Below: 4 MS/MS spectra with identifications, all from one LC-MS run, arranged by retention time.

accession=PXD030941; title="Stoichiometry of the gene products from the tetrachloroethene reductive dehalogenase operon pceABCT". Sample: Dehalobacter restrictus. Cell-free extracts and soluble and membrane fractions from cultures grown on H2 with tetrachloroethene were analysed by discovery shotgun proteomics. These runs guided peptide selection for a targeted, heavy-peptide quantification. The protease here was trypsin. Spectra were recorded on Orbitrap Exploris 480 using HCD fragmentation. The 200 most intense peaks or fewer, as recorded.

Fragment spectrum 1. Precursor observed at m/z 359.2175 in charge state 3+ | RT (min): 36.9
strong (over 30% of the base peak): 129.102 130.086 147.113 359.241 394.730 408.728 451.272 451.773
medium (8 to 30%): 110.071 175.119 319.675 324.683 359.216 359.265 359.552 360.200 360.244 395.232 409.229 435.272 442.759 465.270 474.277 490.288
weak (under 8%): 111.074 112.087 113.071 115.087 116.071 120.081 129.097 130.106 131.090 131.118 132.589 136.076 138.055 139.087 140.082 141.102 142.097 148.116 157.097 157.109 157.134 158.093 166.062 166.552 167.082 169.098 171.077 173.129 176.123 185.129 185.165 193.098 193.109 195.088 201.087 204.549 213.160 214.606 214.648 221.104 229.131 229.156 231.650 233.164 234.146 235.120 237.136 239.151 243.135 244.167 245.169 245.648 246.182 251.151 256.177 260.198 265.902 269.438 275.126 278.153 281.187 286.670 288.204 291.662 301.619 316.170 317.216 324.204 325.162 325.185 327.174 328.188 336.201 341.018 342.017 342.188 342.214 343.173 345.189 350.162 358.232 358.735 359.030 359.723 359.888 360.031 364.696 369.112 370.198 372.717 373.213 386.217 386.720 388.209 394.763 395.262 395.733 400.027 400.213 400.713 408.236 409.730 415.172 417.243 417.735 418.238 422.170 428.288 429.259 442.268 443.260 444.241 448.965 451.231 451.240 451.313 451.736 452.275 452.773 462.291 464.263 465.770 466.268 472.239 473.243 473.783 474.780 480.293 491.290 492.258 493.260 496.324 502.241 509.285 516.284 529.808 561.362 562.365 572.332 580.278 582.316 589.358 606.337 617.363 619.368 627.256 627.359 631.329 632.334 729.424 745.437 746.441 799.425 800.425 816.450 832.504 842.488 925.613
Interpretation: RSTFRPAIK (prob. 0.99)
Molecular formula: C48H82N16O12 | Theoretical neutral mass: 1074.6298 Da | Precursor error: +0.8 ppm | Bonds covered: 7 of 8 | Order not fixed by the main ion series: R1-S2
Fragment ions: [(451.272, "y8-H2O(2+)"), (408.728, "b7(2+)"), (129.102, "y1-H2O"), (130.086, "y1-NH3"), (451.773, "y8-H2O(2+)+i"), (147.113, "y1"), (409.229, "b7(2+)+i"), (324.683, "b5(2+)"), (359.216, "precursor(3+)"), (465.270, "b8(2+)"), (359.552, "precursor(3+)+i"), (452.275, "y8-H2O(2+)+2i"), (120.081, "Imm-F"), (465.770, "b8(2+)+i"), (631.329, "b5-NH3"), (400.213, "b7-NH3(2+)"), (409.730, "b7(2+)+2i"), (325.185, "b5(2+)+i"), (157.134, "AI-CO internal"), (185.129, "AI internal"), (112.087, "Imm-R-NH3"), (130.106, "y1-H2O+i"), (169.098, "PA internal"), (816.450, "b7"), (492.258, "b4"), (359.888, "precursor(3+)+2i"), (260.198, "y2"), (373.213, "b6(2+)"), (141.102, "PA-CO internal"), (799.425, "b7-NH3"), (316.170, "b5-NH3(2+)"), (345.189, "b3"), (364.696, "b6-NH3(2+)"), (632.334, "b5-NH3+i"), (466.268, "b8(2+)+2i"), (428.288, "y4"), (131.090, "y1-NH3+i"), (464.263, "a4"), (493.260, "b4+i"), (327.174, "b3-H2O"), (400.713, "b7-NH3(2+)+i"), (148.116, "y1+i"), (800.425, "b7-NH3+i"), (214.648, "y4(2+)"), (832.504, "y7"), (452.773, "y8-H2O(2+)+3i")]

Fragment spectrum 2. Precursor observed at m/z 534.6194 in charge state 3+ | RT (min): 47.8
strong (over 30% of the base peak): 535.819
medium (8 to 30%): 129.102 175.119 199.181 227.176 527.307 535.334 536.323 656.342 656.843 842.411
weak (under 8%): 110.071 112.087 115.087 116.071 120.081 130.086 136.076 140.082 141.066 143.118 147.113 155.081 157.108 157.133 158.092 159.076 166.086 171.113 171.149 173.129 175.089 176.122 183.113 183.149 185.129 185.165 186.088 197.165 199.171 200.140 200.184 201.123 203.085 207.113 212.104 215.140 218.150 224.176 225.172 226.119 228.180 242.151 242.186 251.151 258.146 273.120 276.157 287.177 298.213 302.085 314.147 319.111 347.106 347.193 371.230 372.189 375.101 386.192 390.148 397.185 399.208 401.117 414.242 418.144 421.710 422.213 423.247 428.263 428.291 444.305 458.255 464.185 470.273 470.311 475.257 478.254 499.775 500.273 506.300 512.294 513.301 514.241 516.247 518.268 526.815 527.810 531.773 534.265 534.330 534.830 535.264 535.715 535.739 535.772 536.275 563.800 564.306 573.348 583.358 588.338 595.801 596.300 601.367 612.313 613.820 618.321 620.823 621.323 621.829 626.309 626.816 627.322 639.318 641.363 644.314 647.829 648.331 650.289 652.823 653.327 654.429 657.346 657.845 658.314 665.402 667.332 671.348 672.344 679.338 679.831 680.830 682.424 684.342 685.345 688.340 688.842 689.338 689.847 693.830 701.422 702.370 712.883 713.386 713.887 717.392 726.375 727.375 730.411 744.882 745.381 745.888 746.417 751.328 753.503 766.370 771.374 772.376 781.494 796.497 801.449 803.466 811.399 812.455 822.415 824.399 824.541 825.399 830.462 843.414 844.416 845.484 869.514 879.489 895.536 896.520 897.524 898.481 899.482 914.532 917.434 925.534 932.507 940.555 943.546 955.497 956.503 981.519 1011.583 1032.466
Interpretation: LIANQM(ox)NIDEIRR (prob. 0.99)
Molecular formula: C66H116N22O22S | Theoretical neutral mass: 1600.8355 Da | Precursor error: +0.5 ppm | Bonds covered: 9 of 12 | Order not fixed by the main ion series: N7-D9, I11-R12
Fragment ions: [(199.181, "a2"), (656.342, "y11-CH4SO(2+)"), (175.119, "y1"), (227.176, "b2"), (656.843, "y11-CH4SO(2+)+i"), (688.340, "y11(2+)"), (688.842, "y11(2+)+i"), (657.346, "y11-CH4SO(2+)+2i"), (620.823, "y10-CH4SO(2+)"), (200.184, "a2+i"), (712.883, "y12-CH4SO(2+)"), (573.348, "y4"), (713.386, "y12-CH4SO(2+)+i"), (689.338, "y11(2+)+2i"), (112.087, "Imm-R-NH3"), (621.323, "y10-CH4SO(2+)+i"), (744.882, "y12(2+)"), (652.823, "y10(2+)"), (157.108, "y1-H2O"), (745.381, "y12(2+)+i"), (158.092, "y1-NH3"), (657.845, "y11-CH4SO(2+)+3i"), (671.348, "y5-NH3"), (298.213, "b3"), (653.327, "y10(2+)+i"), (563.800, "y9-CH4SO(2+)"), (499.775, "y8-CH4SO(2+)"), (595.801, "y9(2+)"), (679.831, "y11-NH3(2+)"), (287.177, "y4(2+)"), (228.180, "b2+i"), (713.887, "y12-CH4SO(2+)+2i"), (679.338, "y11-H2O(2+)"), (531.773, "y8(2+)"), (176.122, "y1+i"), (621.829, "y10-CH4SO(2+)+2i"), (500.273, "y8-CH4SO(2+)+i"), (458.255, "y7(2+)"), (898.481, "y7-NH3"), (745.888, "y12(2+)+2i"), (314.147, "ANQ internal"), (899.482, "y7-NH3+i"), (444.305, "y3"), (564.306, "y9-CH4SO(2+)+i"), (644.314, "y10-NH3(2+)"), (596.300, "y9(2+)+i")]

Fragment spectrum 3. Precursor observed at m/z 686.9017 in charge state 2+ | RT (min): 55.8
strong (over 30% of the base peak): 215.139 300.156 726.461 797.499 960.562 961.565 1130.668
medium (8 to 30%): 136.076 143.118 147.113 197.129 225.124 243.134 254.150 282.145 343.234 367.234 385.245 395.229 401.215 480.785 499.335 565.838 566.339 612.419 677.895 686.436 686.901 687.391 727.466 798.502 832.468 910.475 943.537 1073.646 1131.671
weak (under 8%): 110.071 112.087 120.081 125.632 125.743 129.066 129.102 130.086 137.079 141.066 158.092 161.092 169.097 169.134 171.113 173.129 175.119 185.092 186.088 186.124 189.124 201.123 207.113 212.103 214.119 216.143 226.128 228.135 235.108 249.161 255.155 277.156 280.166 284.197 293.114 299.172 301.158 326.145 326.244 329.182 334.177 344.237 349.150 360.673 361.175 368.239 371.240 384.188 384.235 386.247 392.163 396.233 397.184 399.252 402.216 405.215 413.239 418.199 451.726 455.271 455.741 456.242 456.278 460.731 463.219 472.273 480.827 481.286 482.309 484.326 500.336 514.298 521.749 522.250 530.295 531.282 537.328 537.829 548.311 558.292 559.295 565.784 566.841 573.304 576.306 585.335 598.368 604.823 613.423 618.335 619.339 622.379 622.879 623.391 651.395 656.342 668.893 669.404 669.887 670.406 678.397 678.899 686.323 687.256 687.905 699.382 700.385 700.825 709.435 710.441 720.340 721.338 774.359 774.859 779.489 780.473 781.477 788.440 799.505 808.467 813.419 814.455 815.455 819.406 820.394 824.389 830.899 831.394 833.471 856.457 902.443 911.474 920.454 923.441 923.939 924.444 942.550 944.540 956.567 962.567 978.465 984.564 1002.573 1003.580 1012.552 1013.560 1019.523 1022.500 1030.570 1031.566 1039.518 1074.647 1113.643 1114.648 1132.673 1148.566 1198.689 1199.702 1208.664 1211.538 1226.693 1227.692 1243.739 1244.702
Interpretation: ELGLYANIRPVK (prob. 0.99)
Molecular formula: C63H105N17O17 | Theoretical neutral mass: 1371.7874 Da | Precursor error: +1.0 ppm | Bonds covered: 10 of 11 | Order not fixed by the main ion series: P10-V11
Fragment ions: [(960.562, "y8"), (797.499, "y7"), (1130.668, "y10"), (215.139, "a2"), (961.565, "y8+i"), (300.156, "b3"), (726.461, "y6"), (1131.671, "y10+i"), (225.124, "b2-H2O"), (798.502, "y7+i"), (136.076, "Imm-Y"), (499.335, "y4"), (480.785, "y8(2+)"), (565.838, "y10(2+)"), (243.134, "b2"), (197.129, "PV internal"), (395.229, "b4-H2O"), (686.901, "precursor(2+)"), (343.234, "y3"), (612.419, "y5"), (385.245, "a4"), (143.118, "LG-CO internal"), (1073.646, "y9"), (943.537, "y8-NH3"), (727.466, "y6+i"), (677.895, "precursor-H2O(2+)"), (147.113, "y1"), (282.145, "b3-H2O"), (566.339, "y10(2+)+i"), (962.567, "y8+2i"), (678.397, "precursor-H2O(2+)+i"), (780.473, "y7-NH3"), (481.286, "NIRP internal"), (1132.673, "y10+2i"), (129.102, "y1-H2O"), (1002.573, "a9"), (413.239, "b4"), (1030.570, "b9"), (1074.647, "y9+i"), (709.435, "y6-NH3"), (622.379, "y11(2+)"), (130.086, "y1-NH3"), (334.177, "GLY internal"), (216.143, "a2+i"), (537.328, "y9(2+)"), (1113.643, "y10-NH3"), (455.271, "ANIR internal"), (558.292, "b5-H2O"), (301.158, "b3+i"), (548.311, "a5"), (944.540, "y8-NH3+i"), (171.113, "LG internal"), (799.505, "y7+2i"), (613.423, "y5+i"), (622.879, "y11(2+)+i"), (500.336, "y4+i"), (349.150, "YAN internal"), (169.134, "PV-CO internal"), (1012.552, "b9-H2O"), (678.899, "precursor-H2O(2+)+2i"), (1198.689, "a11"), (226.128, "b2-H2O+i"), (1226.693, "b11"), (1003.580, "a9+i"), (284.197, "LGL internal"), (399.252, "y7(2+)"), (781.477, "y7-NH3+i"), (235.108, "YA internal"), (386.247, "a4+i"), (1031.566, "b9+i"), (537.829, "y9(2+)+i"), (249.161, "LY-CO internal"), (396.233, "b4-H2O+i"), (384.235, "NIR internal"), (1013.560, "b9-H2O+i"), (1114.648, "y10-NH3+i"), (207.113, "YA-CO internal"), (112.087, "Imm-R-NH3"), (137.079, "Imm-Y+i"), (1227.692, "b11+i"), (482.309, "y4-NH3"), (456.278, "ANIR internal+i"), (566.841, "y10(2+)+2i"), (472.273, "y8-NH3(2+)"), (856.457, "b8-H2O"), (710.441, "y6-NH3+i"), (299.172, "ANI internal"), (186.088, "AN internal"), (576.306, "b5"), (277.156, "LY internal"), (1199.702, "a11+i"), (158.092, "AN-CO internal"), (559.295, "b5-H2O+i"), (405.215, "GLYA internal"), (228.135, "NI internal"), (344.237, "y3+i")]
Probable co-eluting peptide: KAEPFM(ox)VTVEPNNAIPER (3+, m/z 686.68): y1 175.119, b3 329.182, y3 401.215, y4 514.298, b5 573.304, y5 585.335, y6 699.382, b6 720.340, y7 813.419, b7 819.406, y8 910.475, b8 920.454, b9 1019.523, y9 1039.518, b10 1148.566

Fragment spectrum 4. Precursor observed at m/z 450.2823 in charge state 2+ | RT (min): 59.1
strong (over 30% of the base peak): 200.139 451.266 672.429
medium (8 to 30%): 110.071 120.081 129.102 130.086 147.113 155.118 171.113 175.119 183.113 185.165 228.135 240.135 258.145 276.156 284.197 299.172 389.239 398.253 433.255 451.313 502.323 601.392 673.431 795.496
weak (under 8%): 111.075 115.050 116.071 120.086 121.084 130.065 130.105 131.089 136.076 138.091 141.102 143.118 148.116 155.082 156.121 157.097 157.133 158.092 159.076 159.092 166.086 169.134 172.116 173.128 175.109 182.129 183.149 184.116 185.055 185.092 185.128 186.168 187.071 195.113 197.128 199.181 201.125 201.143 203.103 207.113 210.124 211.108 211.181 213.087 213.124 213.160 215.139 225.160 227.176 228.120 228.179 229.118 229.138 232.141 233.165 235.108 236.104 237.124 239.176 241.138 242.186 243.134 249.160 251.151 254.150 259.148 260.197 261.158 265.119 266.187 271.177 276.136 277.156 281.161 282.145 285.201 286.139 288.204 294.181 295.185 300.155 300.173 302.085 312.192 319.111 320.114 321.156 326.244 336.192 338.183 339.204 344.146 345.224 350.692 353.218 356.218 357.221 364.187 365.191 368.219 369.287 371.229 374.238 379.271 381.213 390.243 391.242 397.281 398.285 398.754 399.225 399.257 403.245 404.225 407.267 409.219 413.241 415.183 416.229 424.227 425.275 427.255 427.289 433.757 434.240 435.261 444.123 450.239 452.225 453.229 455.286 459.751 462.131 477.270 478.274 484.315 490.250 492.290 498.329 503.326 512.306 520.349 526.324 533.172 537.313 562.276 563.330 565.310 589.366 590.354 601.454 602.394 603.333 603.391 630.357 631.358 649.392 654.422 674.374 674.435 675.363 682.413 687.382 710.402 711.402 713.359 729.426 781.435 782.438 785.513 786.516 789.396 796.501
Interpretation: NLAVLLEK (prob. 0.99)
Molecular formula: C41H74N10O12 | Theoretical neutral mass: 898.5488 Da | Precursor error: +1.4 ppm | Bonds covered: 7 of 7 | Order not fixed by the main ion series: none
Fragment ions: [(200.139, "a2"), (672.429, "y6"), (284.197, "LAV internal"), (502.323, "y4"), (389.239, "y3"), (601.392, "y5"), (147.113, "y1"), (228.135, "b2"), (673.431, "y6+i"), (276.156, "y2"), (129.102, "y1-H2O"), (258.145, "y2-H2O"), (130.086, "y1-NH3"), (171.113, "AV internal"), (185.165, "VL-CO internal"), (299.172, "b3"), (397.281, "LAVL internal"), (602.394, "y5+i"), (213.160, "VL internal"), (503.326, "y4+i"), (201.143, "a2+i"), (227.176, "LL internal"), (143.118, "AV-CO internal"), (199.181, "LL-CO internal"), (243.134, "LE internal"), (211.108, "b2-NH3"), (285.201, "LAV internal+i"), (356.218, "LLE internal"), (157.133, "LA-CO internal"), (390.243, "y3+i"), (277.156, "y2+i"), (282.145, "b3-NH3"), (785.513, "y7"), (215.139, "LE-CO internal"), (185.128, "LA internal"), (326.244, "VLL internal"), (674.435, "y6+2i"), (271.177, "a3"), (259.148, "y2-H2O+i"), (455.286, "VLLE internal"), (229.138, "b2+i"), (172.116, "AV internal+i"), (148.116, "y1+i"), (398.285, "LAVL internal+i"), (130.105, "y1-H2O+i"), (786.516, "y7+i"), (228.179, "LL internal+i"), (300.173, "b3+i"), (281.161, "b3-H2O"), (186.168, "VL-CO internal+i"), (484.315, "y4-H2O"), (654.422, "y6-H2O"), (131.089, "y1-NH3+i"), (357.221, "LLE internal+i"), (371.229, "y3-H2O"), (381.213, "b4-NH3"), (210.124, "b2-H2O")]